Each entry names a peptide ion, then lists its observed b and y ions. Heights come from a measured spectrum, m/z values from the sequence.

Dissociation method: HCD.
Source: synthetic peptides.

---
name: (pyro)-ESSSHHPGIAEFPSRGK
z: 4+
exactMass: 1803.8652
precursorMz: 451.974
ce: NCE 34
m_z: [147.113,199.071,204.134,272.664,324.130,346.198,360.235,372.657,386.880,401.167,446.238,447.267,457.709,493.228,510.194,531.291,544.320,557.749,579.817,647.253,648.346,691.389,801.327,820.431,891.468,914.411,985.449,1114.491]
height: [1,2,1,31,2,7,2,2,4,29,3,35,35,39,13,3,100,31,3,25,1,10,11,3,6,6,5,4]
assignment: ["y1","b2","y2","y5(2+)","b6(2+)","y6(2+)","y3","b7(2+)","y11(3+)","b8(2+)","y8(2+)","y4","b9(2+)","b10(2+)","b5","y10(2+)","y5","b11(2+)","y11(2+)","b6","y12(2+)","y6","b8","y7","y8","b9","b10","b11"]

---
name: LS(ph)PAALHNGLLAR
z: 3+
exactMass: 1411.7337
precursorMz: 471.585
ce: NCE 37
m_z: [175.119,246.156,281.090,359.240,390.727,447.269,472.324,482.788,518.307,529.346,566.833,643.389,780.448,893.532,964.569,1035.606]
height: [25,9,12,15,59,14,9,17,22,48,10,100,84,31,25,16]
assignment: ["y1","y2","b2","y3","y7(2+)","y8(2+)","y4","y9(2+)","y10(2+)","y5","y11(2+)","y6","y7","y8","y9","y10"]

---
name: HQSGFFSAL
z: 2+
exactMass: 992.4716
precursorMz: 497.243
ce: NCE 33
m_z: [132.102,203.139,205.593,266.125,290.171,353.157,396.177,410.178,557.247,704.315,791.347,862.384]
height: [73,37,1,41,4,8,5,24,100,35,25,14]
assignment: ["y1","y2","b4(2+)","b2","y3","b3","b7(2+)","b4","b5","b6","b7","b8"]

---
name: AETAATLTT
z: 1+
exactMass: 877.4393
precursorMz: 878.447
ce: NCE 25
m_z: [201.087,221.113,302.135,334.197,373.172,435.245,444.209,506.282,545.257,577.319,658.341,678.367,759.388]
height: [7,20,24,2,34,20,63,12,100,10,95,10,93]
assignment: ["b2","y2","b3","y3","b4","y4","b5","y5","b6","y6","b7","y7","b8"]

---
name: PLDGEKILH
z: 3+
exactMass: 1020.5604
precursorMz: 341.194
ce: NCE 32
m_z: [156.077,211.144,255.674,269.161,326.171,348.706,382.245,383.193,406.219,462.761,510.340,512.235,640.330,696.404,811.431]
height: [100,7,3,35,12,12,14,7,10,4,9,3,2,6,7]
assignment: ["y1","b2","y4(2+)","y2","b3","y6(2+)","y3","b4","y7(2+)","y8(2+)","y4","b5","b6","y6","y7"]

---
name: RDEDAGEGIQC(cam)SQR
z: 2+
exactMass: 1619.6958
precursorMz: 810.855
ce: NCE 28
m_z: [175.119,272.135,401.178,516.205,550.240,587.242,644.263,773.306,830.328,848.404,943.412,977.447,1034.468,1071.470,1105.505,1220.532,1231.501,1318.533,1349.575,1446.591,1464.602]
height: [19,15,8,100,3,9,2,23,3,23,11,4,4,4,87,7,3,3,13,11,8]
assignment: ["y1","b2","b3","b4","y4","b5","b6","b7","b8","y7","b9","y8","y9","b10","y10","y11","b11","b12","y12","b13","y13"]

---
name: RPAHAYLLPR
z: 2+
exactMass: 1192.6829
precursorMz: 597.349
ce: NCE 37
m_z: [175.119,254.161,267.151,272.172,348.682,385.256,405.224,435.253,461.767,462.257,470.772,498.340,510.293,519.298,533.294,661.403,696.358,732.440,809.442,869.499,922.526,940.536,1019.578,1037.589]
height: [42,5,20,33,49,8,29,25,2,8,4,10,2,21,16,23,25,34,37,27,48,26,12,100]
assignment: ["y1","b2","b5(2+)","y2","b6(2+)","y3","b7(2+)","y7(2+)","b8(2+)","b4","y8(2+)","y4","b9(2+)","y9(2+)","b5","y5","b6","y6","b7","y7","b8","y8","b9","y9"]

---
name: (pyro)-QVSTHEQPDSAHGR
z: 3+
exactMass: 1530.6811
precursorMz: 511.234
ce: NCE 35
m_z: [175.119,185.103,211.108,220.622,232.140,264.138,298.140,321.651,369.199,370.178,440.236,527.268,536.246,567.258,642.295,661.298,665.289,739.348,793.348,867.407,996.449,1005.427,1092.459]
height: [14,48,11,11,40,41,10,5,69,46,41,100,31,20,44,6,46,60,86,8,8,13,6]
assignment: ["y1","y3(2+)","b2","y4(2+)","y2","y5(2+)","b3","y6(2+)","y3","y7(2+)","y4","y5","b5","y10(2+)","y6","y12(2+)","b6","y7","b7","y8","y9","b9","b10"]

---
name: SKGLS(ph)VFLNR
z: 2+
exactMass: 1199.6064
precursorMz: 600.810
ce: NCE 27
m_z: [175.119,216.134,273.156,289.162,386.240,402.246,549.314,557.294,648.383,799.375,815.381,985.487]
height: [26,100,9,16,13,22,48,14,29,4,32,80]
assignment: ["y1","b2","b3","y2","b4","y3","y4","y9(2+)","y5","b7","y6","y8"]

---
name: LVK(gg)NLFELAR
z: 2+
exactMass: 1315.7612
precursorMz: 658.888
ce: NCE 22
m_z: [175.119,213.160,246.156,359.240,455.298,488.283,552.812,602.346,635.351,682.425,748.435,829.493,862.478,958.536,1071.620,1104.616,1142.657]
height: [9,12,11,9,23,12,100,23,24,14,9,5,38,5,7,25,9]
assignment: ["y1","b2","y2","y3","b3","y4","y8(2+)","y9(2+)","y5","b5","y6","b6","y7","b7","b8","y8","b9"]